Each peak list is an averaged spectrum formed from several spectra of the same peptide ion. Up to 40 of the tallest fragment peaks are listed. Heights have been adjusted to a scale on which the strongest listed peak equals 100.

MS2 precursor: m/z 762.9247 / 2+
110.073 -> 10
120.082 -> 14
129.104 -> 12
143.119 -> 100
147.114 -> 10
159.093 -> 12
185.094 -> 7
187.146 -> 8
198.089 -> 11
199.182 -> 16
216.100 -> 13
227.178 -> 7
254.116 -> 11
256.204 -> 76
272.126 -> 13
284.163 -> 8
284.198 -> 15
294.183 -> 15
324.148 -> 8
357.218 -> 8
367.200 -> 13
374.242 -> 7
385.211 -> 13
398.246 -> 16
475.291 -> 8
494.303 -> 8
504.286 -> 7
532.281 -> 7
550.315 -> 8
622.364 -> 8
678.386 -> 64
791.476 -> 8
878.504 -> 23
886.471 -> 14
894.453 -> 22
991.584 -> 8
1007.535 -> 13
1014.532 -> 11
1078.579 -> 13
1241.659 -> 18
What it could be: {"(cam)-LLNLQTYFTAGVK": 0.99}
Modifications: carbamidomethylation on the N-terminus
Residues whose order the peaks leave open: L1-L2, T6-Y7, A10-V12
Interpreted peaks: imm. F (120.082), y1-H2O (129.104), a1 (143.119), y1 (147.114), a2 (256.204), b2 (284.198), y4-NH3 (357.218), y4 (374.242), b3 (398.246), y5 (475.291), b4-NH3 (494.303), y6 (622.364), y8 (886.471), y9 (1014.532), y11 (1241.659)

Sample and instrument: Derived from Escherichia coli. For these spectra the fragmentation method was HCD.